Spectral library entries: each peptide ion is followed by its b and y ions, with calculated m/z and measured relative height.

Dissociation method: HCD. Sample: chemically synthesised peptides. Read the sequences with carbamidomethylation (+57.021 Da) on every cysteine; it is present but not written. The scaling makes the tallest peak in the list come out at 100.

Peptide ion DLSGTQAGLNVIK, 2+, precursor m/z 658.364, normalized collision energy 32
147.113  59% y1
229.118  100% b2
260.197  40% y2
316.150  19% b3
472.282  8% y9^2
473.308  24% y4
474.219  10% b5
643.414  78% y6
714.451  93% y7
842.509  39% y8
943.557  28% y9
1000.579  50% y10
1087.611  81% y11

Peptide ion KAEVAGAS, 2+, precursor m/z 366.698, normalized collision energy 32
106.050  100% y1
177.087  14% y2
200.139  13% b2
329.182  11% b3
428.250  13% b4
499.287  4% b5
556.309  23% b6
627.346  3% b7

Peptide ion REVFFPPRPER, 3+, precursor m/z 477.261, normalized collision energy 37
175.119  80% y1
286.151  10% b2
327.688  4% y5^2
376.214  21% y6^2
385.219  30% b3
401.214  32% y3
449.748  12% y7^2
523.283  19% y8^2
532.288  81% b4
563.811  3% b9^2
572.817  24% y9^2
628.333  22% b10^2
637.338  100% y10^2
654.368  8% y5
679.356  59% b5
751.421  11% y6
1045.558  3% y8

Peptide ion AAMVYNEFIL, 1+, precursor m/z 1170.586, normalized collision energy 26
274.122  27% b3
373.190  39% b4
536.254  27% b5
635.340  6% y5
650.297  25% b6
779.339  90% b7
798.403  11% y6
926.408  100% b8
1039.492  55% b9

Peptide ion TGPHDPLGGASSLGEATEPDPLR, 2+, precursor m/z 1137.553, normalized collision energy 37
159.076  1% b2
175.119  14% y1
256.129  3% b3
288.203  1% y2
385.256  100% y3
393.188  12% b4
500.283  1% y4
508.215  29% b5
597.336  11% y5
605.268  1% b6
718.352  2% b7
726.378  1% y6
775.373  1% b8
827.426  1% y7
832.395  1% b9
883.950  1% y18^2
898.463  4% y8
903.432  1% b10
1027.505  1% y9
1084.527  3% y10
1190.580  1% b13
1197.611  1% y11
1284.643  1% y12
1371.675  2% y13
1442.712  1% y14
1499.734  2% y15
1556.755  4% y16
1669.839  1% y17
1766.892  10% y18

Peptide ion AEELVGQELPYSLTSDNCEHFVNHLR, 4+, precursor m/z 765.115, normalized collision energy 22
175.119  1% y1
201.087  21% b2
330.130  22% b3
425.262  1% y3
443.214  28% b4
509.897  1% y12^3
526.275  1% y8^2
539.305  2% y4
542.282  39% b5
543.579  6% y13^3
581.274  5% y14^3
599.304  4% b6
610.285  4% y15^3
663.312  6% y10^2
696.990  92% y17^3
720.826  12% y11^2
727.362  6% b7
734.685  12% y18^3
764.341  42% y12^2
777.699  3% y19^3
814.865  70% y13^2
820.385  4% y20^3
839.392  32% y21^3
856.405  31% b8
871.407  22% y14^2
872.415  30% y22^3
910.110  8% y23^3
914.923  31% y15^2
953.124  6% y24^3
969.489  27% b9
996.455  11% y16^2
1044.981  100% y17^2
1066.542  2% b10
1101.523  7% y18^2
1166.045  5% y19^2
1229.605  2% b11
1258.585  2% y21^2
1260.073  1% b22^2
1316.637  3% b12

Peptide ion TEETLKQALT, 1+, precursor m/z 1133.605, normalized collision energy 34
231.098  100% b2
360.140  64% b3
432.245  2% y4
461.188  83% b4
560.340  32% y5
574.272  26% b5
673.424  5% y6
702.367  6% b6
830.425  54% b7
901.463  35% b8
903.515  2% y8
1014.547  10% b9

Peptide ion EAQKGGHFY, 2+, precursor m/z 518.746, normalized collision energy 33
182.081  22% y1
201.087  9% b2
329.146  61% b3
329.150  61% y2
354.675  33% b7^2
354.677  33% y6^2
418.706  4% y7^2
428.209  35% b8^2
454.225  15% y8^2
457.241  1% b4
466.208  11% y3
514.262  1% b5
523.230  5% y4
571.283  5% b6
580.251  44% y5
708.342  100% b7
708.346  100% y6
836.405  9% y7
855.411  4% b8
907.442  3% y8

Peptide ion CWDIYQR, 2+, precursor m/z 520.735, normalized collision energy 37
175.119  26% y1
303.178  12% y2
347.117  8% b2
462.144  12% b3
466.241  37% y3
579.325  50% y4
694.352  100% y5
880.431  17% y6

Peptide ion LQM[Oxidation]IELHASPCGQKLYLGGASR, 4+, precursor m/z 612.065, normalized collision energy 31
175.119  26% y1
242.150  78% b2
262.151  4% y2
389.185  21% b3
390.210  12% y4
441.231  11% b7^2
447.231  72% y5
469.578  15% y13^3
482.782  13% y9^2
520.266  14% b9^2
560.315  63% y6
567.955  23% y16^3
568.792  6% b10^2
605.649  16% y17^3
631.312  9% b5
648.663  15% y18^3
655.338  9% y12^2
677.318  9% b12^2
686.358  27% y19^3
703.864  55% y13^2
705.024  9% b19^3
723.378  84% y7
735.370  100% y20^3
744.396  10% b6
747.380  40% y14^2
778.056  12% y21^3
782.899  34% y15^2
805.395  10% b14^2
836.462  39% y8
851.428  25% y16^2
861.937  16% b15^2
907.970  10% y17^2
972.491  10% y18^2
1039.524  9% b9

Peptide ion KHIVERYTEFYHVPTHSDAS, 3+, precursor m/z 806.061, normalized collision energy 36
106.050  8% y1
177.087  15% y2
266.161  39% b2
379.245  17% b3
475.720  6% y9^2
516.205  54% y5
578.809  8% b9^2
617.253  12% y6
652.343  28% b10^2
714.305  100% y7
733.875  34% b11^2
802.404  65% b12^2
813.374  22% y8
851.939  28% b13^2
900.465  4% b14^2
950.433  10% y9
1019.469  8% y17^2
1076.011  7% y18^2
1113.496  5% y10
1156.611  11% b9
1466.743  9% b11

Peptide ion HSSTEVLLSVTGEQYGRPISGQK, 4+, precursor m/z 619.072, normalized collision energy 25
147.113  8% y1
321.148  7% b6^2
377.690  17% b7^2
421.746  2% y8^2
434.232  18% b8^2
477.748  9% b9^2
507.267  2% y14^3
542.221  9% b5
573.972  3% y16^3
577.806  12% b11^2
631.828  4% y11^2
641.289  47% b6
660.339  60% y12^2
710.863  100% y13^2
754.373  38% b7
760.397  32% y14^2
803.913  96% y15^2
860.455  34% y16^2
867.457  9% b8
954.489  7% b9

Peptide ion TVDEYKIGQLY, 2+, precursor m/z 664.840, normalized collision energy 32
182.081  44% y1
201.123  100% b2
295.165  32% y2
316.150  42% b3
445.193  18% b4
593.329  8% y5
608.256  9% b5
721.424  47% y6
736.351  4% b6
849.435  14% b7
884.488  44% y7
906.457  7% b8
1013.530  15% y8
1034.515  20% b9
1128.557  89% y9
1147.599  4% b10